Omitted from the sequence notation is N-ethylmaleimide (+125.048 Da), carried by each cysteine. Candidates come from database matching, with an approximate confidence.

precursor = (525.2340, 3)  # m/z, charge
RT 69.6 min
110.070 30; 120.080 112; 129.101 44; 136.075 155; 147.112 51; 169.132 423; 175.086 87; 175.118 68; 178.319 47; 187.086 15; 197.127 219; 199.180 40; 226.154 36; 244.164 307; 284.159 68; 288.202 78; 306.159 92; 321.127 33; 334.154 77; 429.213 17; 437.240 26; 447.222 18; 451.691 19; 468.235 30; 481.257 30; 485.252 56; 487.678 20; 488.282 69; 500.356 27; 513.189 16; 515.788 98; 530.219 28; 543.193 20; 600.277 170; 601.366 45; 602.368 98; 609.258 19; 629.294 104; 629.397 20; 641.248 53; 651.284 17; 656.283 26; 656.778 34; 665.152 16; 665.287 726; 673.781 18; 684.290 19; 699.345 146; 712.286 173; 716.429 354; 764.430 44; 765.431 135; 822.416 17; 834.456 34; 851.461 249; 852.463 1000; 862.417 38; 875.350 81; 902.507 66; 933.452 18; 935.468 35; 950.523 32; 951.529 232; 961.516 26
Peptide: HCFQAYVDYFR (0.99)
Molecular formula: C74H96N18O19S
Calculated mass: 1572.6820 Da
Precursor error: -1.2 ppm
Matched intensity: 18%
Bonds covered: 7 of 10
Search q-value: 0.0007
Order not shown by the fragments: H1-F3, Y9-F10
Annotated peaks: b5 at 712.286, y4 at 600.277, imm Y at 136.075, y5 at 699.345, imm F at 120.080, b6 at 875.350, y1 at 175.118, y3 at 485.252, b4 at 641.248, y6 at 862.417, b4++ at 321.127, imm H at 110.070, a5 at 684.290, y7 at 933.452, b3 at 513.189
Looks chimeric with: FWSEVLIR, charge 2, m/z 525.29; its peaks: y2 at 288.202, b2 at 334.154, y4 at 500.356, y5 at 629.397, y6 at 716.429, y7 at 902.507

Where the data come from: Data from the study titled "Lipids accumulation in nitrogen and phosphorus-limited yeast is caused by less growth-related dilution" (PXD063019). Species in the dataset: Yarrowia lipolytica and Rhodotorula toruloides. Conditions of this sample: strain: IFO0880; material: cells; method: label-free data-dependent acquisition, Orbitrap Fusion Lumos. Protease used: trypsin. Fragmentation type: HCD.